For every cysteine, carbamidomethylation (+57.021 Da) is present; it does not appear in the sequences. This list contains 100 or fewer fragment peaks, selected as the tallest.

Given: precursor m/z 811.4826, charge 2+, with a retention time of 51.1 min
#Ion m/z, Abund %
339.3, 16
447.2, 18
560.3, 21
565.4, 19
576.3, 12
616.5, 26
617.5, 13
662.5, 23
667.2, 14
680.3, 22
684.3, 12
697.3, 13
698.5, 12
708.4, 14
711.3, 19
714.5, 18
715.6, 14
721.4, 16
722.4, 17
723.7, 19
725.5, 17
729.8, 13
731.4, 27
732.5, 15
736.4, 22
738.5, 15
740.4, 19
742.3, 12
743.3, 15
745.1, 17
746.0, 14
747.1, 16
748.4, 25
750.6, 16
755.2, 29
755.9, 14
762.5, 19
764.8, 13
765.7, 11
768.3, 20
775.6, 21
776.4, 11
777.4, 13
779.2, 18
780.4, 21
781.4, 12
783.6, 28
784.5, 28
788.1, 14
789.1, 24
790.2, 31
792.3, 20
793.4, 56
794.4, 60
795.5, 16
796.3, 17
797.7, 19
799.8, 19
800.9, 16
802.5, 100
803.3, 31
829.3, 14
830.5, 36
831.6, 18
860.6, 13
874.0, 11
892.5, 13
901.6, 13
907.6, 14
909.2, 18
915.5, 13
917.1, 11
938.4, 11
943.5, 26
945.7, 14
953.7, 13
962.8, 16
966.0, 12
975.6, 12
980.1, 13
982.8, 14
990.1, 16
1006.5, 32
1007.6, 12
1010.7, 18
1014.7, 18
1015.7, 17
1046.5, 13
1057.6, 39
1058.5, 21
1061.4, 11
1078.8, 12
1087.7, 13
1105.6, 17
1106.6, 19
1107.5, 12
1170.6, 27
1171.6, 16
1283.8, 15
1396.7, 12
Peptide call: PQLLLNLVDSPITAK (99%)
PTMs: none | Chemical formula: C74H128N18O22 | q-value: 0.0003 | Termini: one end was not made by the enzyme
Labelled peaks: 731.4 -> y7 | 830.5 -> y8 | 943.5 -> y9 | 1057.6 -> y10 | 1170.6 -> y11 | 1283.8 -> y12 | 339.3 -> b3 | 565.4 -> b5 | 1006.5 -> b9 | 662.5 -> b6-NH3 | 802.5 -> parent-H2O++ | 732.5 -> y7 isotope | 831.6 -> y8 isotope | 1007.6 -> b9 isotope | 1058.5 -> y10 isotope | 1171.6 -> y11 isotope

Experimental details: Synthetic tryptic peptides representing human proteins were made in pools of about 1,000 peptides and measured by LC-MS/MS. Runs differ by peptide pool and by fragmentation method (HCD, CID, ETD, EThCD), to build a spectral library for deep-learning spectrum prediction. The sample: run type: standard; material: synthetic tryptic peptide pool. Acquisition: CID on Orbitrap Fusion ETD. MS2 resolution: low (0.5 m/z tolerance). Sample: chemically synthesised peptides.